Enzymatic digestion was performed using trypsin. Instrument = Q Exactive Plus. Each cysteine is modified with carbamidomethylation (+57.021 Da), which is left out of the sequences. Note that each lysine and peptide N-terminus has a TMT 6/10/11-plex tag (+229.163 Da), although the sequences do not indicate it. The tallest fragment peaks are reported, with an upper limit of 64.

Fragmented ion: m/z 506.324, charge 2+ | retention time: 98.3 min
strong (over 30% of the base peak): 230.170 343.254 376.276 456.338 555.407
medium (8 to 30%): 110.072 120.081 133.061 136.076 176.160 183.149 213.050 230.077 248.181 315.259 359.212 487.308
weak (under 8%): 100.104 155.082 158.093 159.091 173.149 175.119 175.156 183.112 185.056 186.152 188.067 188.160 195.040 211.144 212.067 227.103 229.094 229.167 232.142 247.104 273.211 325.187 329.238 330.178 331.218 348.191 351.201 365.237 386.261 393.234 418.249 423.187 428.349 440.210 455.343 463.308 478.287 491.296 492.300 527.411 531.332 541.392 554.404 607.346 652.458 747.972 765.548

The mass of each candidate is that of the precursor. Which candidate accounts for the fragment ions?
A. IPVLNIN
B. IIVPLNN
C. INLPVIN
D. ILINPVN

Option: B; peptide: IIVPLNN.

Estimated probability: 0.98
Annotation:
230.170  tag ion
555.407  b(3)
456.338  b(2)
343.254  b(1)
133.061  y(1)
315.259  a(1)
230.077  y(2)-NH3
527.411  a(3)
247.104  y(2)
325.187  internal PLN
652.458  b(4)
765.548  b(5)
229.094  y(2)-H2O
440.210  y(4)-NH3